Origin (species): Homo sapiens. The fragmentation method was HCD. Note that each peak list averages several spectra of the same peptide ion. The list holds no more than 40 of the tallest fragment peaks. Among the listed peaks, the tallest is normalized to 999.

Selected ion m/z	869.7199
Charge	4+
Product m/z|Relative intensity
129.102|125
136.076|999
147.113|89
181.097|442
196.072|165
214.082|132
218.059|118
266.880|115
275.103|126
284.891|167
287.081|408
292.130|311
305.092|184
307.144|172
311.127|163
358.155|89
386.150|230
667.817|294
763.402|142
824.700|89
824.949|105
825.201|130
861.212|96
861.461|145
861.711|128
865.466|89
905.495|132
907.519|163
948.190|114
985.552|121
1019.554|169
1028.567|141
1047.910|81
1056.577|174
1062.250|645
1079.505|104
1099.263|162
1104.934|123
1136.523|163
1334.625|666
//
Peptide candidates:
#1 YQTELSLRQLVESDINGLRRILDELTLC(cam)K (prob. 90%)
Formula: C150H255N43O49S
Calculated mass: 3474.8505 Da
Explained intensity: 42%
Protein: Keratin, type I cuticular Ha1 (KRT31, Q15323)
Taxon: Homo sapiens
Order not shown by the fragments: L5-D14, I15-D23, E24-T26
Ion assignments:
129.102  y1-H2O+
136.076  immonium Y
147.113  y1+
275.103  b2-NH3+
292.130  b2+
307.144  y2+
763.402  y6+
865.466  precursor-NH3++++
907.519  y15++
985.552  y25+++
1019.554  b26+++
1028.567  y26+++
1062.250  y27+++
1104.934  y28+++